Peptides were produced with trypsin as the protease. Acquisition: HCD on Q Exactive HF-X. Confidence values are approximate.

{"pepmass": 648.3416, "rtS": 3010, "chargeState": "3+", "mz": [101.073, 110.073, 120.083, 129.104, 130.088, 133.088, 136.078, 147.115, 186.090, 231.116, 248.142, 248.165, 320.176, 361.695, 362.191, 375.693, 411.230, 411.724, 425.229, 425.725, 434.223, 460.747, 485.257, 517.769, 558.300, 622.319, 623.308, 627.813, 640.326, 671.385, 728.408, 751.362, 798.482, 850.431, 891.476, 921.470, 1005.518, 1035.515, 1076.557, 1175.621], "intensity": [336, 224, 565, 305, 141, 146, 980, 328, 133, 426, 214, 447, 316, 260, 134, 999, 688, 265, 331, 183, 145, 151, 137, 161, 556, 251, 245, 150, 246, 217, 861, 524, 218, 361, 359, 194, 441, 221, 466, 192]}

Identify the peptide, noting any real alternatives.
QFLNHQVANYGLFYTK (almost certain)

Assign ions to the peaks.
* 375.693 = b6-H2O²⁺
* 136.078 = immonium Y
* 728.408 = y6
* 411.230 = y3
* 120.083 = immonium F
* 558.300 = y4
* 751.362 = b6-NH3
* 1076.557 = y9
* 248.165 = y2
* 1005.518 = y8
* 850.431 = b7-NH3
* 891.476 = y7
* 101.073 = a1
* 425.229 = b7-H2O²⁺
* 147.115 = y1
* 129.104 = y1-H2O
* 622.319 = b5-H2O
* 640.326 = b5
* 623.308 = b5-NH3
* 110.073 = immonium H
* 1035.515 = b9-NH3
* 671.385 = y5
* 248.142 = a2
* 921.470 = b8-NH3
* 1175.621 = y10
* 425.725 = b7-NH3²⁺
* 517.769 = b9-H2O²⁺
* 460.747 = b8-H2O²⁺
* 627.813 = b11-H2O²⁺
* 130.088 = y1-NH3
* 485.257 = b4-H2O
* 186.090 = int(AN)

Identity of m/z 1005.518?
m/z: 1005.518 | Ion: y8 | Description: the last 8 residues (NYGLFYTK), charge 1+

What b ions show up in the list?
b5.

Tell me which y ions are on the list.
y1, y2, y3, y4, y5, y6, y7, y8, y9 and y10.